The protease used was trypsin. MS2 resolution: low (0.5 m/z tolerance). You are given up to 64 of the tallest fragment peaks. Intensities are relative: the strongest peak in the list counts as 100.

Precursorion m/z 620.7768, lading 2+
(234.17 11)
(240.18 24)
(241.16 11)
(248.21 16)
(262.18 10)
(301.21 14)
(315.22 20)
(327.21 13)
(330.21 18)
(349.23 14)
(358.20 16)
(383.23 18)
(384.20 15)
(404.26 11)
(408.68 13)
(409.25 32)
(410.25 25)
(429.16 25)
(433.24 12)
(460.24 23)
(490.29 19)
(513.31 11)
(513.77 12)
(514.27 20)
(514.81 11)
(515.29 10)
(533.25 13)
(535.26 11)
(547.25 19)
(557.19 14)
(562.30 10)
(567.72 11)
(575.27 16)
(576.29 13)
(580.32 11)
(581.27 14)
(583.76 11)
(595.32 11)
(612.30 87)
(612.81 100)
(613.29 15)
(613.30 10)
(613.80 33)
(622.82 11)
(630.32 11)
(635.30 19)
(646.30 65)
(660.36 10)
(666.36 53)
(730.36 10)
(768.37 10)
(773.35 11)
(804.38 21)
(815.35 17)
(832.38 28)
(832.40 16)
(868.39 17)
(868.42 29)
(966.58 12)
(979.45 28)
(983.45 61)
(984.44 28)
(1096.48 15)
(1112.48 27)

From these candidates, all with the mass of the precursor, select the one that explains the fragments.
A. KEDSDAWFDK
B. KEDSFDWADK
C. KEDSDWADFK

Candidate A. b and y ions matched to peaks: 15 for A, 9 for B and 10 for C.

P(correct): 0.99
Labelled peaks: 240.18 = b2-H2O+; 262.18 = y2+; 409.25 = y3+; 460.24 = b4+; 557.19 = b5-H2O+ or y9++; 575.27 = b5+; 595.32 = y4+; 646.30 = b6+; 666.36 = y5+; 815.35 = b7-NH3+; 832.38 = b7+; 868.42 = y7+; 979.45 = b8+; 983.45 = y8+; 984.44 = y8+ 13C; 1112.48 = y9+